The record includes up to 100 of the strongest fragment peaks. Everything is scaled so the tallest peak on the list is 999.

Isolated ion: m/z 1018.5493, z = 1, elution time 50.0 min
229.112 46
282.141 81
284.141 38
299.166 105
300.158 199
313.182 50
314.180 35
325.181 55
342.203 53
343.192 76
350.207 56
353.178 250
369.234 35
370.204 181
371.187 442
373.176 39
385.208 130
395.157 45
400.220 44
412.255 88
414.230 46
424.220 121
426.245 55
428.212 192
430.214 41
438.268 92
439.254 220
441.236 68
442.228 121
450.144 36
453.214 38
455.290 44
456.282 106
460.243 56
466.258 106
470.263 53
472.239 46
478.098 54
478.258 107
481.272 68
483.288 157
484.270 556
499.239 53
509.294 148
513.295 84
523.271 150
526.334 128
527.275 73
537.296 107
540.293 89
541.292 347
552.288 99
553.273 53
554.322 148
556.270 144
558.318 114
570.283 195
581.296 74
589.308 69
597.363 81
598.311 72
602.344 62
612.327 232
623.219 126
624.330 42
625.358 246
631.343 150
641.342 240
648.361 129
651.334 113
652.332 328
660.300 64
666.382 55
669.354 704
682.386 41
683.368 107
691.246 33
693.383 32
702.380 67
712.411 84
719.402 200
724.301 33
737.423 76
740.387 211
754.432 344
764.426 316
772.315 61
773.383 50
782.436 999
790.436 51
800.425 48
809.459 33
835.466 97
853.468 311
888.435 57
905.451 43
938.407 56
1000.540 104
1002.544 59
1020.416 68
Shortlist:
1. EVAAIGQLAF | 0.99
Modifications: none
Elemental formula: C47H75N11O14
Bond coverage: 8 of 9
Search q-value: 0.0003
Protein: F-box/LRR-repeat protein 18 (FBXL18, Q96ME1)
Residues: 523-532
Fragment ions:
b2: 229.11
internal IGQ: 299.17
b3: 300.16
internal QLA: 313.18
a4: 343.19
y3: 350.21
internal AIGQ: 370.20
b4: 371.19
internal IGQL: 412.26
a5: 456.28
y4-H2O: 460.24
b5-H2O: 466.26
y4: 478.26
b5: 484.27
a6: 513.30
b6-H2O: 523.27
b6: 541.29
y6-NH3: 631.34
y6: 648.36
b7-H2O: 651.33
b7-NH3: 652.33
b7: 669.35
y7-NH3: 702.38
y7: 719.40
a8: 754.43
b8-H2O: 764.43
b8: 782.44
y8: 790.44
b9-H2O: 835.47
b9: 853.47
precursor-H2O: 1000.54

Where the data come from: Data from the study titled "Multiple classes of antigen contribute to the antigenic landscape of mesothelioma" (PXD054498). Sample source (organism): Homo sapiens. Sample conditions: material: pleural effusion cells; clinical group: epithelioid malignant pleural mesothelioma; extract: HLA class I peptides (W6/32 immunoprecipitation). These are peptides measured without any protease digest. Spectra were acquired on Bruker Daltonics timsTOF series.